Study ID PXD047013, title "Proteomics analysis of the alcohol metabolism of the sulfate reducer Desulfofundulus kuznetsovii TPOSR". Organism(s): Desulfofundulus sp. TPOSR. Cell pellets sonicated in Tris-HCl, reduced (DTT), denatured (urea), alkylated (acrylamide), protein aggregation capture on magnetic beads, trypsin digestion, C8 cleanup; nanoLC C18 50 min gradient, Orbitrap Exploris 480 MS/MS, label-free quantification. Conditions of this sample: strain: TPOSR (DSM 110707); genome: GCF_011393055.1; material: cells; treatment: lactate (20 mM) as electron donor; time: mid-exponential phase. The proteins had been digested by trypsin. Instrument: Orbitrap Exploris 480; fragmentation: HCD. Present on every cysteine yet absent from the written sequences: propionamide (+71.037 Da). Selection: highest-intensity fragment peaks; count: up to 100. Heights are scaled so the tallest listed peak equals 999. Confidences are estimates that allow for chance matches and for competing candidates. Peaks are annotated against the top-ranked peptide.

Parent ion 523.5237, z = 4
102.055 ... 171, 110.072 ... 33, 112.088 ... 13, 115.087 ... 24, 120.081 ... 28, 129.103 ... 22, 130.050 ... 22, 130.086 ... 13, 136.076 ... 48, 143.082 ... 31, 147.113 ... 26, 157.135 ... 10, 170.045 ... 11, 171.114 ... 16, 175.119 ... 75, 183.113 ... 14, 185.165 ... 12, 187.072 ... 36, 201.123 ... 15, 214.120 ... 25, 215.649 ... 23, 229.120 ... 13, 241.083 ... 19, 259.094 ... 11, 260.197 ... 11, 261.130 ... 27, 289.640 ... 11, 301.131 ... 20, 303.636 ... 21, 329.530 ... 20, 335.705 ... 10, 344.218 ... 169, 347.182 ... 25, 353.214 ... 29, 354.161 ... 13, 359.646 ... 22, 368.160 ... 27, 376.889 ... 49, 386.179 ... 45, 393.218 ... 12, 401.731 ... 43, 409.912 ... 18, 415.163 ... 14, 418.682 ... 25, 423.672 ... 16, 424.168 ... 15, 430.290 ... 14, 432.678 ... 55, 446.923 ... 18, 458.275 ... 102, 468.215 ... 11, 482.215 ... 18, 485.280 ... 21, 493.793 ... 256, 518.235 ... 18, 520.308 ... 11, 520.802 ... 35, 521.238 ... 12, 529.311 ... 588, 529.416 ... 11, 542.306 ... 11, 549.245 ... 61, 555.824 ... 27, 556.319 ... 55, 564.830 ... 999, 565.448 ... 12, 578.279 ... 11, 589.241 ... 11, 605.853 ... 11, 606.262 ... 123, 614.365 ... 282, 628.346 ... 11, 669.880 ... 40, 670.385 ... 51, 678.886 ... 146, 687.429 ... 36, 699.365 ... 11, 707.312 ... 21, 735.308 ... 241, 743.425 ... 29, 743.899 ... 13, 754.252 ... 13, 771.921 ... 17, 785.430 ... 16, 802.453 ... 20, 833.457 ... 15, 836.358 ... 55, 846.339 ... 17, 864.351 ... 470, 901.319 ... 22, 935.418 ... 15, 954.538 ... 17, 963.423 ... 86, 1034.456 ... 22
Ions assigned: 175.119: y1, 430.290: y3, 215.649: y3(2+), 687.429: y5, 344.218: y5(2+), 802.453: y6, 401.731: y6(2+), 458.275: y7(2+), 493.793: y8(2+), 329.530: y8(3+), 529.311: y9(2+), 353.214: y9(3+), 564.830: y10(2+), 376.889: y10(3+), 614.365: y11(2+), 409.912: y11(3+), 678.886: y12(2+), 771.921: y14(2+), 386.179: b3, 549.245: b4, 606.262: b5, 303.636: b5(2+), 735.308: b6, 368.160: b6(2+), 864.351: b7, 432.678: b7(2+), 963.423: b8, 482.215: b8(2+), 1034.456: b9, 542.306: y4-17, 335.705: y5-17(2+), 785.430: y6-17, 393.218: y6-17(2+), 485.280: y8-17(2+), 520.308: y9-18(2+), 520.802: y9-17(2+), 555.824: y10-18(2+), 556.319: y10-17(2+), 605.853: y11-17(2+), 669.880: y12-18(2+), 589.241: b5-17, 359.646: b6-17(2+), 846.339: b7-18, 423.672: b7-18(2+), 424.168: b7-17(2+), 707.312: a6, 836.358: a7, 115.087: internal AA-28, 143.082: internal AA, 171.114: internal VA, 187.072: internal GE, 201.123: internal EV-28, 214.120: internal AAA, 229.120: internal EV, 241.083: internal EE-18, 259.094: internal EE, 102.055: imm(E), 112.088: imm(R-17), 136.076: imm(Y), 670.385: y12-18(2+) isotope
Proposed peptide: DRNYGEEVAAAIDKEVRR, very strong, 99%
Formula: C87H143N29O31
Monoisotopic mass: 2090.0505 Da
Precursor mass error: +7.3 ppm
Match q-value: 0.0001
Order taken from the database: D1-N3, K14-E15, V16-R17